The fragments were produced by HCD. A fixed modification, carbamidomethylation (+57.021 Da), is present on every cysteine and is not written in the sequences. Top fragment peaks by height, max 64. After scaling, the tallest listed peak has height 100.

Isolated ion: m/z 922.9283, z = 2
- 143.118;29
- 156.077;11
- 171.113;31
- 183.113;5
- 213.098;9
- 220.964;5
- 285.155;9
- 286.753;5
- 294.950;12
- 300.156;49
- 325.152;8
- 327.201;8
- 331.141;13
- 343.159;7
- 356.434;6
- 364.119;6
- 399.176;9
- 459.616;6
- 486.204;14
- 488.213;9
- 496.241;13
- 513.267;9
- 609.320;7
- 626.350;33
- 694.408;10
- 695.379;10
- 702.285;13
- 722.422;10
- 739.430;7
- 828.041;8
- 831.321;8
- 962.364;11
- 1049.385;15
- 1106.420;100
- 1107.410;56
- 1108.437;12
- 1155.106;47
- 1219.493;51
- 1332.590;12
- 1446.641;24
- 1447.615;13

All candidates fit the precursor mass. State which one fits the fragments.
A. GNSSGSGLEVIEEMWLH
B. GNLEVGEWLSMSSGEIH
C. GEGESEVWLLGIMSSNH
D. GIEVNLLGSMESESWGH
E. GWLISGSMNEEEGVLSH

Answer: D
Matching b and y ions: 1 for A, 4 for B, 1 for C, 17 for D and 1 for E.

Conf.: very strong, 99%
Ions assigned:
143.118  a(2)
156.077  y(1)
171.113  b(2)
213.098  y(2)
300.156  b(3)
325.152  internal-EVN-18
327.201  internal-VNL
331.141  internal-SWG
343.159  internal-EVN
399.176  y(3)
486.204  y(4)
496.241  b(5)-17
513.267  b(5)
609.320  b(6)-17
626.350  b(6)
702.285  y(6)
739.430  b(7)
831.321  y(7)
962.364  y(8)
1049.385  y(9)
1106.420  y(10)
1219.493  y(11)
1332.590  y(12)
1446.641  y(13)